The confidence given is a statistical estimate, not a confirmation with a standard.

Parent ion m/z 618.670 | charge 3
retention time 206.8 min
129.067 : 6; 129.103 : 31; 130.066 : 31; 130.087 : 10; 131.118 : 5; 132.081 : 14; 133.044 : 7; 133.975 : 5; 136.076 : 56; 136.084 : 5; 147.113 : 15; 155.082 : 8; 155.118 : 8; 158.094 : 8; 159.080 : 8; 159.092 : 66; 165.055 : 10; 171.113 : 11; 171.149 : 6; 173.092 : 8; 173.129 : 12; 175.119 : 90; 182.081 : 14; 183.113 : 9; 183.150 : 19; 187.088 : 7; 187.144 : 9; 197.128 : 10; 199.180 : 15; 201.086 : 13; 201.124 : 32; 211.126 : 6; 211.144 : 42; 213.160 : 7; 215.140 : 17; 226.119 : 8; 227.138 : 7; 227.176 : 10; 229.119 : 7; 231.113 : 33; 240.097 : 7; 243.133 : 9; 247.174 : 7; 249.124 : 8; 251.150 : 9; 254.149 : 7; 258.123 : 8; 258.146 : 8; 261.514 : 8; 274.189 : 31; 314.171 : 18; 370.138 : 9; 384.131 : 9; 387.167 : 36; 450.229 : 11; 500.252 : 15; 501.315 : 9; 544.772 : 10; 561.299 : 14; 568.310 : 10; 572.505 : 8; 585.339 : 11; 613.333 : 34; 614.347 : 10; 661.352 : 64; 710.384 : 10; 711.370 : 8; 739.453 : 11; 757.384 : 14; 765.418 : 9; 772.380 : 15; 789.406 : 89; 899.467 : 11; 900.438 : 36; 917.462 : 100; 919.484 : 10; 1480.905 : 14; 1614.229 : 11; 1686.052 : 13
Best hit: WAELLPLLQQC[Carbamidomethyl]QVVR picked at isotope +1
Confidence: fairly high, 90%
Runners-up: none in contention
Monoisotopic mass: 1852.0029 Da
Protein match: Ribonuclease inhibitor (RNH1, P13489)
Location: 20-34
Precursor neutral mass: 1852.988 Da (M+1 peak)
Matched peaks:
  133.044 imm C(cam)
  158.094 y1-NH3+
  159.092 imm W
  173.092 int AE-CO
  175.119 y1+
  183.150 int LP-CO
  199.180 int LL-CO
  201.086 int AE
  211.144 int LP
  215.140 int EL-CO
  227.176 int LL
  243.133 int EL
  258.123 b2+
  274.189 y2+
  314.171 int AEL
  387.167 b3+
  500.252 b4+
  501.315 y4+
  585.339 a5+
  613.333 b5+
  661.352 y5+
  710.384 b6+
  772.380 y6-NH3+
  789.406 y6+
  900.438 y7-NH3+
  917.462 y7+

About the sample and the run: Origin (species): Homo sapiens. Experimental condition: material: colon mucosa biopsy (sigmoid); clinical group: healthy control; method: nanoLC C18, Q Exactive Plus, positive DDA, label-free. Proteolysis: trypsin. Fragmented by HCD.